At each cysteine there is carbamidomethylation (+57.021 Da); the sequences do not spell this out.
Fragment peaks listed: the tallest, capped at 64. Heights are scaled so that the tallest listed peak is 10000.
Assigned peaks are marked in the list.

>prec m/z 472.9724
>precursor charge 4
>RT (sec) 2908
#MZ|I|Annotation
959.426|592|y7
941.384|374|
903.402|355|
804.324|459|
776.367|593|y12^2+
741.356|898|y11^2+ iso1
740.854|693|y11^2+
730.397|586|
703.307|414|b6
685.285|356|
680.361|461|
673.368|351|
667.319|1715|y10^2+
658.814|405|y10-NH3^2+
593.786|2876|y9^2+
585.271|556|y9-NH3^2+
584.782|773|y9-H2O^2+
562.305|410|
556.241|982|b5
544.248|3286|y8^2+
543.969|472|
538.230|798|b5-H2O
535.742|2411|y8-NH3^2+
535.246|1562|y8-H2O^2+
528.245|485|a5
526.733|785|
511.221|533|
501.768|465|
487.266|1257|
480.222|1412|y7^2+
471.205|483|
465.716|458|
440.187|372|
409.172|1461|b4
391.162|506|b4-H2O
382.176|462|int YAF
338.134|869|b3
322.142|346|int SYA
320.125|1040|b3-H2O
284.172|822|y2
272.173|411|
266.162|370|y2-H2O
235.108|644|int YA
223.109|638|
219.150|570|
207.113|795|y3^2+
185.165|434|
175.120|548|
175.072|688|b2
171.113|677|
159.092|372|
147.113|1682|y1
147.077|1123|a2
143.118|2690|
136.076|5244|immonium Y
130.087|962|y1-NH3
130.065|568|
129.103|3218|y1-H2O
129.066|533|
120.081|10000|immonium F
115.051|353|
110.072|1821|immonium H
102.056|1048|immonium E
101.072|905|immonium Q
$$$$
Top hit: SSYAFFVQTCREEHK (confidence 99%)
Molecular formula: C83H121N23O26S
Error: +1.6 ppm
Bond coverage: 10 of 14
Neutral mass: 1887.860 Da
Residues the ladder does not order: T9-E12

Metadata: Source species: Homo sapiens. The sample: extract: K-GG peptide immunoprecipitation. Fragmentation was done with HCD.